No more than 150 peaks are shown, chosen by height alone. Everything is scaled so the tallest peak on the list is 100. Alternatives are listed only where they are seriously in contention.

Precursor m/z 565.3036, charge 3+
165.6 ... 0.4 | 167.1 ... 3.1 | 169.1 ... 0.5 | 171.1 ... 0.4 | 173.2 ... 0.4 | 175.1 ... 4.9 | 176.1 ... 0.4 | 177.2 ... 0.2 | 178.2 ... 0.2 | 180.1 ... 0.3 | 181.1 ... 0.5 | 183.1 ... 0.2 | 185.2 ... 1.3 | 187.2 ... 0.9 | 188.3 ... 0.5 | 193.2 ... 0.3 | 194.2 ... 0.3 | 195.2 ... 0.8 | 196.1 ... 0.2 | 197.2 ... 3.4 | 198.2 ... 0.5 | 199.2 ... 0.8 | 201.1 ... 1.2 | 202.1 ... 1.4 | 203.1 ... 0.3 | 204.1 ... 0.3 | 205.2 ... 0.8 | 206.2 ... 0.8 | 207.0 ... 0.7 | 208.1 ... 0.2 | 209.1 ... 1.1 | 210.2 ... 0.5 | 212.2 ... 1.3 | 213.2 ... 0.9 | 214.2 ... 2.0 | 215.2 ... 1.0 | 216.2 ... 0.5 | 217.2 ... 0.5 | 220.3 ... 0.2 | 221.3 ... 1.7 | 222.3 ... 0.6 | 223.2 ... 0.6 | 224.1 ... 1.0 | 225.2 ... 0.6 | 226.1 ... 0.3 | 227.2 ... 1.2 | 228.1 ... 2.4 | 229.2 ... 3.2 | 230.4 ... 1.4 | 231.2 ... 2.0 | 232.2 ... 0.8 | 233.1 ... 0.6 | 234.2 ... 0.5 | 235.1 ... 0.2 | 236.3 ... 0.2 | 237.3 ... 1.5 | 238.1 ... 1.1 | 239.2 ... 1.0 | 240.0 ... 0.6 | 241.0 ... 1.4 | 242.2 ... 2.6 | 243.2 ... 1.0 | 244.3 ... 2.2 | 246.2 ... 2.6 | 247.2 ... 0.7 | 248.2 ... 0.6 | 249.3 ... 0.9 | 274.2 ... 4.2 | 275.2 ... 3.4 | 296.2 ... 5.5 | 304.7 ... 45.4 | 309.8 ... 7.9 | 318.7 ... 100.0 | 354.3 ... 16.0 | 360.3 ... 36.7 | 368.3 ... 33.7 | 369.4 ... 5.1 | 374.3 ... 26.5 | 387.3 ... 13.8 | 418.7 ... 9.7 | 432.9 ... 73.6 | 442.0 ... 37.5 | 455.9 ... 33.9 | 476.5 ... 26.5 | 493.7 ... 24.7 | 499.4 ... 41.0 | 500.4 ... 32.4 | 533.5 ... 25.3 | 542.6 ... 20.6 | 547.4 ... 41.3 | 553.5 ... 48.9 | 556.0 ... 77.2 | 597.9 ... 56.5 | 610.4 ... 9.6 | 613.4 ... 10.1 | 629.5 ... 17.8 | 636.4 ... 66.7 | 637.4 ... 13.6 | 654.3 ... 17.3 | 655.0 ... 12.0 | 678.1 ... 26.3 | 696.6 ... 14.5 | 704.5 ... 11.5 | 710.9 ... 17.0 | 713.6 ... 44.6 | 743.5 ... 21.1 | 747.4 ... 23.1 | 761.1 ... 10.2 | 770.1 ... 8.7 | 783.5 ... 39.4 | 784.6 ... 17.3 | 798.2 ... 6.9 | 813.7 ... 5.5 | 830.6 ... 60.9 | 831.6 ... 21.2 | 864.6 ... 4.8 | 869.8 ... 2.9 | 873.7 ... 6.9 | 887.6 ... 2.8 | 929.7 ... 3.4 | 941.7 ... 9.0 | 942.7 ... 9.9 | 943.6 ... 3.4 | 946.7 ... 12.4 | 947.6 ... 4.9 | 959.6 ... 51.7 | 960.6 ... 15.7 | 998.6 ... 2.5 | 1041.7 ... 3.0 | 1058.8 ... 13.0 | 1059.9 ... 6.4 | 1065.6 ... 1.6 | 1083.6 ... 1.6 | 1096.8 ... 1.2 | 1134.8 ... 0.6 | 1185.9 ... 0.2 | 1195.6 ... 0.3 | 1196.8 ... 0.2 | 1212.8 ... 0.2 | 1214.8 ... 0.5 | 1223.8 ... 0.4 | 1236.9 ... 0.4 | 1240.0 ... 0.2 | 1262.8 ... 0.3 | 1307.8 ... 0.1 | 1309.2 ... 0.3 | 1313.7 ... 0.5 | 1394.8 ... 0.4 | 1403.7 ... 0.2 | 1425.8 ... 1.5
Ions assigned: none made
Call: not identified

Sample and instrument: Derived from Staphylococcus aureus subsp. aureus str. Newman. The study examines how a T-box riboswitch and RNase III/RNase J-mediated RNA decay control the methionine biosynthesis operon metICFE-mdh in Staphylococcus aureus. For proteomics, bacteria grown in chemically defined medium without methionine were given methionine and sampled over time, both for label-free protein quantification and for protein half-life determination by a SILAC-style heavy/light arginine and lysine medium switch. Conditions of this sample: strain: Newman; material: cells; medium: chemically defined medium without methionine; treatment: methionine addition after methionine deprivation; dose: 10 mM methionine. Digestion protease: trypsin. The fragment scans are low resolution (about ±0.5 m/z).